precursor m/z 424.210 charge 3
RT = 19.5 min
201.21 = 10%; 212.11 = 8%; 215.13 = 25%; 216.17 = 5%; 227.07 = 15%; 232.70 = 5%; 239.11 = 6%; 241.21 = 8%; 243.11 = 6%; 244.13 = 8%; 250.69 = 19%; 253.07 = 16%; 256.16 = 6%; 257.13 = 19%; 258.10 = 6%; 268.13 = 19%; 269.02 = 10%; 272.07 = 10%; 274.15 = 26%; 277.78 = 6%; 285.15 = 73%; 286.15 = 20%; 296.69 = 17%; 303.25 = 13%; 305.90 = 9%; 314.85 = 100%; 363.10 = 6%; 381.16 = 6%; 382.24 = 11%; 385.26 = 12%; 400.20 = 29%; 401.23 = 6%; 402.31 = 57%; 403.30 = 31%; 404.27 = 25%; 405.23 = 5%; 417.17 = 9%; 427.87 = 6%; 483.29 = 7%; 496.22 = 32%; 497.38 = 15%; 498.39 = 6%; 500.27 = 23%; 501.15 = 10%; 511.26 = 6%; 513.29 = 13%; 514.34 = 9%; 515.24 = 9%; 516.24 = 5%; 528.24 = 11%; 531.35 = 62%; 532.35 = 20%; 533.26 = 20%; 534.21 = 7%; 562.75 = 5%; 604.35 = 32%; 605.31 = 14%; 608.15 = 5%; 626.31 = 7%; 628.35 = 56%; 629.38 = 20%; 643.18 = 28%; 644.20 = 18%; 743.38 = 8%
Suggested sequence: FHDQDPEVRK (confidence 0.99)
Modified residues: none | Chemical formula: C55H83N17O18 | Monoisotopic mass: 1269.6102 Da | Observed mass: 1269.608 Da | Order taken from the database: F1-H2, R9-K10
What each peak is:
m/z 257.13: a2
m/z 285.15: b2
m/z 303.25: y2
m/z 314.85: y5 2+
m/z 385.26: y3-NH3
m/z 400.20: b3
m/z 401.23: b3 13C
m/z 402.31: y3
m/z 500.27: a4
m/z 511.26: b4-NH3
m/z 513.29: y4-H2O
m/z 528.24: b4
m/z 531.35: y4
m/z 532.35: y4 13C
m/z 628.35: y5
m/z 629.38: y5 13C
m/z 643.18: b5
m/z 743.38: y6

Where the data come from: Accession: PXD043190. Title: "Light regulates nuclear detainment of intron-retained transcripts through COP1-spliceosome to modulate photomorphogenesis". Sample: Arabidopsis thaliana. Recorded for this sample: genotype: DCS5 overexpression (YFP tag); treatment: immunoprecipitation bait DCS5 (YFP tag). Proteins were proteolysed with trypsin. Acquisition: HCD on Orbitrap Fusion. The fragment scans are low resolution (about ±0.5 m/z).